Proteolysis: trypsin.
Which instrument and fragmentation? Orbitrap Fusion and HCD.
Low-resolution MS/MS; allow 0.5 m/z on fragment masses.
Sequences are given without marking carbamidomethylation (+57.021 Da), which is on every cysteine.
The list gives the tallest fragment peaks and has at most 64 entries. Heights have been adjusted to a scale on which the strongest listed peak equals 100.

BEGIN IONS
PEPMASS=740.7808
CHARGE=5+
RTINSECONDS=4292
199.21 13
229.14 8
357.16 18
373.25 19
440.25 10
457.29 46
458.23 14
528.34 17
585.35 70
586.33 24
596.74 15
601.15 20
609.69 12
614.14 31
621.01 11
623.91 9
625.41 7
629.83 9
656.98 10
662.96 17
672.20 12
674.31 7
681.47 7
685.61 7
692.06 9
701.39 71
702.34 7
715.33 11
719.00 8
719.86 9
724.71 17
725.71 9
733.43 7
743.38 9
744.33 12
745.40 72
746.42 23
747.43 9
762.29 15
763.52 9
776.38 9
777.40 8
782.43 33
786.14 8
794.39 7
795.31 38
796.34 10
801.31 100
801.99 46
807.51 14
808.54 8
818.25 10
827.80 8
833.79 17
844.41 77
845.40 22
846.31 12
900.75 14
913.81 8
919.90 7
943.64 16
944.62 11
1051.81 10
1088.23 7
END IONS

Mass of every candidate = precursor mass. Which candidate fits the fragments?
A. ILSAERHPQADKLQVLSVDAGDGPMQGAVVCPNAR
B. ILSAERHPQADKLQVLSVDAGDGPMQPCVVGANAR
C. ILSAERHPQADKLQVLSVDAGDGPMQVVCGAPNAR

Option C, ILSAERHPQADKLQVLSVDAGDGPMQVVCGAPNAR.

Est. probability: 0.99
Fragment annotation:
m/z 199.21: a2
m/z 373.25: y7++
m/z 440.25: y4-NH3
m/z 457.29: y4
m/z 458.23: y4 M+1
m/z 528.34: y5
m/z 585.35: y6
m/z 586.33: y6 M+1
m/z 701.39: b19+++
m/z 745.40: y7
m/z 746.42: y7 M+1
m/z 782.43: b22+++
m/z 794.39: b14++
m/z 801.31: b23+++
m/z 807.51: b7
m/z 808.54: b7 M+1
m/z 833.79: b24+++
m/z 844.41: y8
m/z 845.40: y8 M+1
m/z 900.75: b16++
m/z 919.90: b26+++
m/z 943.64: y9
m/z 944.62: y9 M+1